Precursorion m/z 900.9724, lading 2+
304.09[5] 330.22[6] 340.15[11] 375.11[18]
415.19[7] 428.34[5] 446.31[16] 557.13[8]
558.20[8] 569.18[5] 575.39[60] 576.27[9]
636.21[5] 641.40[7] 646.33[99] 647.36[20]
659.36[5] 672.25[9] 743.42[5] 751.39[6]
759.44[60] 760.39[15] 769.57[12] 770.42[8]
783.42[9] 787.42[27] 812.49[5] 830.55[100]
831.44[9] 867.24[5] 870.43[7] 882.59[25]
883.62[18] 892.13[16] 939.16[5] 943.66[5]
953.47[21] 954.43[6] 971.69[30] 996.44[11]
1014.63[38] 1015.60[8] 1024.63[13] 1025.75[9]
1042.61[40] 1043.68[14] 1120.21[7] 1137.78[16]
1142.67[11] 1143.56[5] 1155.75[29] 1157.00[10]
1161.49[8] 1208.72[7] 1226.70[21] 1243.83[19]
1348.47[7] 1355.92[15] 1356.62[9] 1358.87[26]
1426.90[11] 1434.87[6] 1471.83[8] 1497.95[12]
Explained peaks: 330.22 = b3; 415.19 = a4; 428.34 = y4-H2O; 446.31 = y4; 575.39 = y5; 576.27 = y5 13C; 641.40 = b6-H2O; 646.33 = y6; 647.36 = y6 13C; 659.36 = b6; 759.44 = y7; 760.39 = y7 13C; 769.57 = b7-H2O; 787.42 = b7; 812.49 = y8-H2O; 830.55 = y8; 831.44 = y8 13C; 882.59 = b8-H2O; 892.13 = precursor-H2O 2+; 943.66 = a9; 971.69 = b9; 1014.63 = y10; 1015.60 = y10 13C; 1024.63 = b10-H2O; 1025.75 = b10-H2O 13C; 1042.61 = b10; 1043.68 = b10 13C; 1137.78 = b11-H2O; 1142.67 = y11; 1143.56 = y11 13C; 1155.75 = b11; 1208.72 = b12-H2O; 1226.70 = b12; 1243.83 = y12; 1355.92 = b13; 1358.87 = y13; 1426.90 = b14; 1471.83 = y14; 1497.95 = b15
Best match: TDLIDTQLAALAEAAER (prob. 0.99)
Mods: none | Formula: C76H129N21O29 | Calculated monoisotopic mass: 1799.9265 Da | Precursor error: +2.1 ppm | Bonds covered: 12 of 16 | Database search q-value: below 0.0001 | Precursor neutral mass: 1799.930 Da | Stretches of unproven order: T1-L3, L8-A9, E16-R17

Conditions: The sample was sourced from Cutibacterium granulosum DSM 20700. Protease used: trypsin. Which instrument and fragmentation? Orbitrap Fusion Lumos and CID. MS2 resolution: low (0.5 m/z tolerance).